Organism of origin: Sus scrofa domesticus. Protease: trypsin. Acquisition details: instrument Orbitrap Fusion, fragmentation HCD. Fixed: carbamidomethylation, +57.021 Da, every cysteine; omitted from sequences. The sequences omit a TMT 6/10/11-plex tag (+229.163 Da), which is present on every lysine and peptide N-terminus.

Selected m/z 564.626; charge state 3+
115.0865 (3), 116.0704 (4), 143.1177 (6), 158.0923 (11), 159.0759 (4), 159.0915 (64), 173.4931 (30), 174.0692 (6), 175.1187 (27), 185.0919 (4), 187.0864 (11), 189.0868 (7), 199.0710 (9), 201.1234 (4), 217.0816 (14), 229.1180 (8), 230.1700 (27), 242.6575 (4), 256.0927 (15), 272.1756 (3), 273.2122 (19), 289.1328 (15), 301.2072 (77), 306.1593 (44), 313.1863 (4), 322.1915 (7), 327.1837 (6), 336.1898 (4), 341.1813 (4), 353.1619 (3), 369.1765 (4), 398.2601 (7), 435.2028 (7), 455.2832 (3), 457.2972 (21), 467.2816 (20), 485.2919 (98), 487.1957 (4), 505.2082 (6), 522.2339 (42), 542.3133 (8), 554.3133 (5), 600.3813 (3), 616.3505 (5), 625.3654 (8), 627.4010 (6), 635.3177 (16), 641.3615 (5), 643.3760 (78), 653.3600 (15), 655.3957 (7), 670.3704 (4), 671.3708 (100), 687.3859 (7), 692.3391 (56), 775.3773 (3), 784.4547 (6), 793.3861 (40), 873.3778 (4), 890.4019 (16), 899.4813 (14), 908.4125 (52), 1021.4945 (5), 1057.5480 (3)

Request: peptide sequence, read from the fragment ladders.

The precursor at m/z 564.626, charge 3+, has a neutral mass of 1690.856 Da.

y ladder, starting at 19.018 for water plus a proton, read from the C-terminus:
y1 175.1187: +156.1009 = R
y2 306.1593: +131.0406 = M
y3 435.2028: +129.0435 = E
y4 522.2339: +87.0311 = S
y5 635.3177: +113.0838 = L/I
y6 692.3391: +57.0214 = G
y7 793.3861: +101.0470 = T
y8 908.4125: +115.0264 = D
y9 1021.4945: +113.0820 = L/I
Spacing between the final y ion and MH+: 670.37 = residues left unassigned

b-ion ladder, read starting at the N-terminus, from a single proton (1.007):
b1 301.2072: +300.1999 = A with the terminal +229.16
b2 398.2601: +97.0529 = P
b3 485.2919: +87.0318 = S
b4 671.3708: +186.0789 = W
b5 784.4547: +113.0839 = L/I
b6 899.4813: +115.0266 = D
b8 1057.5480: +158.0667 = maybe A + S, or G + T; order not shown

The assignment is APSWIDTGLSEMR, and calculation gives its mass as 1690.855 Da. Caveat: nothing in these steps tells L from I.

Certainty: very high, 99%
Fragment annotation: 158.09 y1-NH3, 159.08 TG internal, 159.09 imm(W), 175.12 y1, 185.09 PS internal, 189.09 DT-CO internal, 199.07 DT-H2O internal, 201.12 LS internal, 217.08 DT internal, 229.12 ID internal, 230.17 cleaved tag, 273.21 a1, 289.13 y2-NH3, 301.21 b1, 306.16 y2, 398.26 b2, 435.20 y3, 457.30 a3, 467.28 b3-H2O, 485.29 b3, 505.21 y4-NH3, 522.23 y4, 635.32 y5, 643.38 a4, 653.36 b4-H2O, 671.37 b4, 692.34 y6, 775.38 y7-H2O, 784.45 b5, 793.39 y7, 890.40 y8-H2O, 899.48 b6, 908.41 y8, 1021.49 y9, 1057.55 b8